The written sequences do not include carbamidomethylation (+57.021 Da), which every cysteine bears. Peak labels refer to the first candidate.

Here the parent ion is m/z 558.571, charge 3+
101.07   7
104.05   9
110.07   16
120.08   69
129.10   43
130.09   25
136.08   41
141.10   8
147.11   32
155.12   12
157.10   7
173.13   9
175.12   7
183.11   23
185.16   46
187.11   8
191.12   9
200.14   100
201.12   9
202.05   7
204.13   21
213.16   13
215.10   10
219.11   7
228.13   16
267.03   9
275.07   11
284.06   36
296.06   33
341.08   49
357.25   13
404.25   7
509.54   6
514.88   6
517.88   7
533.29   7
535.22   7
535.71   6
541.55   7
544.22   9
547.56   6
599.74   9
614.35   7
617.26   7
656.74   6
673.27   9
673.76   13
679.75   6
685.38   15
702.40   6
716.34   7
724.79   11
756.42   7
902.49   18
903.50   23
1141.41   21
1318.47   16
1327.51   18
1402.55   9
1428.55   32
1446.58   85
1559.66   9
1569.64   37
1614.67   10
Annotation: 147.11 y1; 204.13 y2; 404.25 y4; 533.29 y5; 544.22 y10(2+); 673.27 y12(2+); 1446.58 y13; 1559.66 y14; 228.13 b2; 1141.41 b10; 129.10 y1-H2O; 130.09 y1-NH3; 187.11 y2-NH3; 535.22 y10-H2O(2+); 535.71 y10-NH3(2+); 599.74 y11-H2O(2+); 1327.51 y12-H2O; 200.14 a2; 101.07 Q immonium; 104.05 M immonium
Ranking: {"NLTEEMAAQDESIGK with a calcium ion in place of two protons (+37.947 Da) (unlocalised)": 0.90}
Observed mass: 1672.691 Da

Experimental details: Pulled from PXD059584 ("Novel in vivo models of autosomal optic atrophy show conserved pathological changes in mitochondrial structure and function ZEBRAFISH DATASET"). The sample material stems from Danio rerio. The sample: material: larval heads. The proteins underwent trypsin digestion. Spectrometer: Q Exactive. Fragment peaks have been charge-reduced to 1+ wherever their charge could be determined.